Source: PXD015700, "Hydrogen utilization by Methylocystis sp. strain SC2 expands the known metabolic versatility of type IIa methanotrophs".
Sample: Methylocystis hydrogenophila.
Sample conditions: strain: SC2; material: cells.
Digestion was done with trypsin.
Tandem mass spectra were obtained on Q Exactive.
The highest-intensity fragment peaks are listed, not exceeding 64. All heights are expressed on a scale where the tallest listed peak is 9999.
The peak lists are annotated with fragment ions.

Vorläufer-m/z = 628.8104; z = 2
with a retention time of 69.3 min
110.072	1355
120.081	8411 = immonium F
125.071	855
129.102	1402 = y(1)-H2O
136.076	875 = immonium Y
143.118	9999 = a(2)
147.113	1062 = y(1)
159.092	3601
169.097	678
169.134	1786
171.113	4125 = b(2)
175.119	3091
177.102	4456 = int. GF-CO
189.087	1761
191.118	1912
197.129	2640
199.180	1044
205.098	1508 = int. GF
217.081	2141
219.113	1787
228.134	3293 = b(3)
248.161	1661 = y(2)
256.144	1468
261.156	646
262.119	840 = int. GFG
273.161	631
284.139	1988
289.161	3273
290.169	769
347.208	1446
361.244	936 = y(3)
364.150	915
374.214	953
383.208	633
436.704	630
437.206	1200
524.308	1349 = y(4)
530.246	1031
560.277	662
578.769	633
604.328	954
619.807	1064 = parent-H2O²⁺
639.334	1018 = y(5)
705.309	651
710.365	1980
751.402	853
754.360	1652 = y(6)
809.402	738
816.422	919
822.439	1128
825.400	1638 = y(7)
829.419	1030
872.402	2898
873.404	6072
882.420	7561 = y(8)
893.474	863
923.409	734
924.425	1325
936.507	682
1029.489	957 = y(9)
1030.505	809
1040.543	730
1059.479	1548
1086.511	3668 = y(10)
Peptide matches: {"GLGFGADDYLTK": "99%"}
Mods: none
Theoretical neutral mass: 1255.6085 Da
Precursor mass error: -1.8 ppm
Intensity explained: 48%
Cleavages seen: 10 of 11
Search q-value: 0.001
Observed mass: 1255.606 Da
Residues whose order the peaks leave open: G1-L2